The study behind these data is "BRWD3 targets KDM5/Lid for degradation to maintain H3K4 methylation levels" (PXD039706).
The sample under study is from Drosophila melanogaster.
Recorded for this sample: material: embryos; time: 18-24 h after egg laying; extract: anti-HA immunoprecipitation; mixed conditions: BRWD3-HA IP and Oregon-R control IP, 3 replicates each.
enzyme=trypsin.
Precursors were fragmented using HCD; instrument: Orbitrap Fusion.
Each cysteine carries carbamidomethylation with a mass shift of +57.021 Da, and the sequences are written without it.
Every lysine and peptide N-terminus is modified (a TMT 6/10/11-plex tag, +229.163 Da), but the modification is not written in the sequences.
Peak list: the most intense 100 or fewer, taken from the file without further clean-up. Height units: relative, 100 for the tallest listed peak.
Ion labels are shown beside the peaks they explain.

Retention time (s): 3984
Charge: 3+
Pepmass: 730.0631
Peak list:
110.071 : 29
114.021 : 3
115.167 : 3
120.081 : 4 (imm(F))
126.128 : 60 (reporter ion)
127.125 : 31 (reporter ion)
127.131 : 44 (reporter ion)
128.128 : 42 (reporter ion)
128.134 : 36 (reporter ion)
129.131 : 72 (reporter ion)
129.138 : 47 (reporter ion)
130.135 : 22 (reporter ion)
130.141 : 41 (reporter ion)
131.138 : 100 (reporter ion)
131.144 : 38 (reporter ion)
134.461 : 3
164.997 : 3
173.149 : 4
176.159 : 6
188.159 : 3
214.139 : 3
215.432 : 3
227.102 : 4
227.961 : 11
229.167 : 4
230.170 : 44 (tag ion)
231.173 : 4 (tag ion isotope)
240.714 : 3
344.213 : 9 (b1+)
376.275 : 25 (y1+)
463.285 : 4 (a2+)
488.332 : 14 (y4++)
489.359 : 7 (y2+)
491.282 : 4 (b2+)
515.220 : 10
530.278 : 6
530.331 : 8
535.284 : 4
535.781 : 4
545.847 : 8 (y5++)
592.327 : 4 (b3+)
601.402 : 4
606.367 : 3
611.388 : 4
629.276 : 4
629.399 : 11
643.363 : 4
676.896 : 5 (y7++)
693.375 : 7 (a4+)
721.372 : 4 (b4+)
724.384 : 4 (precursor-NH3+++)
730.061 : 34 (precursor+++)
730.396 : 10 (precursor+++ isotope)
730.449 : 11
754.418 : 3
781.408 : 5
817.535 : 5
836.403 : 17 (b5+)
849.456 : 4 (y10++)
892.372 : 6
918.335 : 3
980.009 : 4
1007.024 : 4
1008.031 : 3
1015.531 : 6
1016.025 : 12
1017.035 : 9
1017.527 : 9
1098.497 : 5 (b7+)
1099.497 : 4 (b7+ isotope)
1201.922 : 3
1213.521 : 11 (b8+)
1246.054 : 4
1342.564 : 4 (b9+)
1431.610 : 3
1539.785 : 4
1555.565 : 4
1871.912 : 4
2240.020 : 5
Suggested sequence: NFTEDFDDEKLK
Match probability: 99%
Close rivals: none in contention
Mods: only the fixed ones; Molecular formula: C90[13C]12H157N18[15N]3O31; Calculated monoisotopic mass: 2187.1668 Da; Bond coverage: 10 of 11; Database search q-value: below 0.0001; Protein match: Polyadenylate-binding protein (pAbp, P21187); Residues: 189-200